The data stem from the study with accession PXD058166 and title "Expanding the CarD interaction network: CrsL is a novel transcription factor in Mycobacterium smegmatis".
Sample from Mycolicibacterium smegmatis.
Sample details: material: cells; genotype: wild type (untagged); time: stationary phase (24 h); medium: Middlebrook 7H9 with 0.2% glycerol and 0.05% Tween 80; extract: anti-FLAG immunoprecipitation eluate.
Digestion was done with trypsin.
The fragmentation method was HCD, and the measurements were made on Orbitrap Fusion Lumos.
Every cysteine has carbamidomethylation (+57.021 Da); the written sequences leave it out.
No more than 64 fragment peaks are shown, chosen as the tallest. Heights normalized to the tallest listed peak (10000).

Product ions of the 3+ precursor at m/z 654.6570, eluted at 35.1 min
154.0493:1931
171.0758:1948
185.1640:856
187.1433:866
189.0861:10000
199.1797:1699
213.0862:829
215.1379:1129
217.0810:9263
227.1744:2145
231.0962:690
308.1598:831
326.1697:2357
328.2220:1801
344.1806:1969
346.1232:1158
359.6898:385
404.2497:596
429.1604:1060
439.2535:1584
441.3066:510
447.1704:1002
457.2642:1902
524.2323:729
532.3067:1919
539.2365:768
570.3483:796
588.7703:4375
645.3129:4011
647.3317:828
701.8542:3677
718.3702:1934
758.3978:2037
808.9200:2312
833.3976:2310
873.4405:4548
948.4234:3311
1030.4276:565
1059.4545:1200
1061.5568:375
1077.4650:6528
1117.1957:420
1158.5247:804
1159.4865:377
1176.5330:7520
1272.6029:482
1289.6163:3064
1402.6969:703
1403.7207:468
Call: SEETLLIVEDDADQKEK (prob. 99%)
Molecular formula: C82H136N20O35
Monoisotopic mass: 1960.9477 Da
Intensity explained: 89%
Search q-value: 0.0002
Measured neutral mass: 1960.949 Da
Order not fixed by the main ion series: S1-E2, K15-K17
Labelled peaks:
- y3, 404.2497
- y4, 532.3067
- y5, 647.3317
- y6, 718.3702
- y6(2+), 359.6898
- y7, 833.3976
- y8, 948.4234
- y9, 1077.4650
- y9(2+), 539.2365
- y10, 1176.5330
- y10(2+), 588.7703
- y11, 1289.6163
- y11(2+), 645.3129
- y12, 1402.6969
- y12(2+), 701.8542
- y13(2+), 758.3978
- y14(2+), 808.9200
- y15(2+), 873.4405
- b2, 217.0810
- b3, 346.1232
- b4, 447.1704
- y9-18, 1059.4545
- y10-18, 1158.5247
- b4-18, 429.1604
- a2, 189.0861
- internal TL-28, 187.1433
- internal LL-28, 199.1797
- internal ET-18, 213.0862
- internal TL, 215.1379
- internal LL, 227.1744
- internal ET, 231.0962
- internal ETL-18, 326.1697
- internal TLL, 328.2220
- internal ETL, 344.1806
- internal TLLI, 441.3066
- internal ETLL, 457.2642